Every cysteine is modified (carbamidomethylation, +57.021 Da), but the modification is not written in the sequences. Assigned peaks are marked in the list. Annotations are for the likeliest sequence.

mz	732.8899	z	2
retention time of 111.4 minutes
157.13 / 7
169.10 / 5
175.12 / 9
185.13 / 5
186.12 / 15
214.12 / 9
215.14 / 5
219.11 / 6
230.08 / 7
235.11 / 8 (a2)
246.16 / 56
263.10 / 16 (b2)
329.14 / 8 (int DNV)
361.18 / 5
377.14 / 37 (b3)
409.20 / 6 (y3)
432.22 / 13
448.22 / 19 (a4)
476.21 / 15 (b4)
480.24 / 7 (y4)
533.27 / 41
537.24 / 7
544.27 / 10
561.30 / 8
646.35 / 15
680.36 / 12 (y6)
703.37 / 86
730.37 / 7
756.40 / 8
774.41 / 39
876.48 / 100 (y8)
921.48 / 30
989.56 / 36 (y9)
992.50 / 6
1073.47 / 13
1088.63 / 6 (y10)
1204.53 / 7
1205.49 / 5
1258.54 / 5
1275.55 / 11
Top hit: FDNVLPVSLAFDK, 99%
Modifications: none; Intensity explained: 38%; Bonds covered: 7 of 12; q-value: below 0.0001; Observed mass: 1463.765 Da; Order not shown by the fragments: F1-D2, P6-V7, S8-L9, F11-K13

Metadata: Sample species: Cricetulus griseus. Conditions of this sample: strain: CHO-K1 (monoclonal antibody producing); material: cells; medium: SFM-II; treatment: 37 °C (no shift). Enzyme: trypsin. Spectra were recorded on Orbitrap Eclipse using HCD fragmentation.